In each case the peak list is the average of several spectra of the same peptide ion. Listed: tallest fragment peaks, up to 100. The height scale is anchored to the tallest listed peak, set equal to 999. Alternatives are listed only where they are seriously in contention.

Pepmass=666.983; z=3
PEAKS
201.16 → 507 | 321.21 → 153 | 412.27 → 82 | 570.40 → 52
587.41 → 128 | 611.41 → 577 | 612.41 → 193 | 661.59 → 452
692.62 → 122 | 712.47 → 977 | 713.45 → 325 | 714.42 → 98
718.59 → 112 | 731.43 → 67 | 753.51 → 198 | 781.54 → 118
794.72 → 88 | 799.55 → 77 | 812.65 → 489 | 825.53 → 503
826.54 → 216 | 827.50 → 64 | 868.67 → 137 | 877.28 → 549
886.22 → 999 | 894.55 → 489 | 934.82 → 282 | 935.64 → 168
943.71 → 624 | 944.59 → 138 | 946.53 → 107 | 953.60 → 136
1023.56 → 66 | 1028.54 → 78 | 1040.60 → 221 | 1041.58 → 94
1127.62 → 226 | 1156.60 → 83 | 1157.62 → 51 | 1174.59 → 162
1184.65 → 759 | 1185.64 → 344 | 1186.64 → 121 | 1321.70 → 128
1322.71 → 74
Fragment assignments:
y4: 611.41
y5: 712.47
y6: 825.53
y7: 953.60
y8: 1040.60
y9: 1127.62
y10: 1184.65
y11: 1321.70
y11^2: 661.59
y12^2: 718.59
y14^2: 812.65
y15^2: 886.22
y16^2: 943.71
b11: 1174.59
y2-NH3: 321.21
y8-NH3: 1023.56
b10-H2O: 1028.54
b11-H2O: 1156.60
a2: 201.16
y4 13C: 612.41
y5 13C: 713.45
y6 13C: 826.54
y8 13C: 1041.58
b11-H2O 13C: 1157.62
y10 13C: 1185.64
y11 13C: 1322.71
ID: LDFTSNHGSSQLTC(+57.02)IYR
Match probability: 0.99
Alternatives: none close
Modified residues: carbamidomethylation on C14 | Theoretical neutral mass: 1997.9265 Da | Explained intensity: 73%

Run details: organism=Zea mays. These are HCD spectra. Fragment tolerance: 0.5 m/z.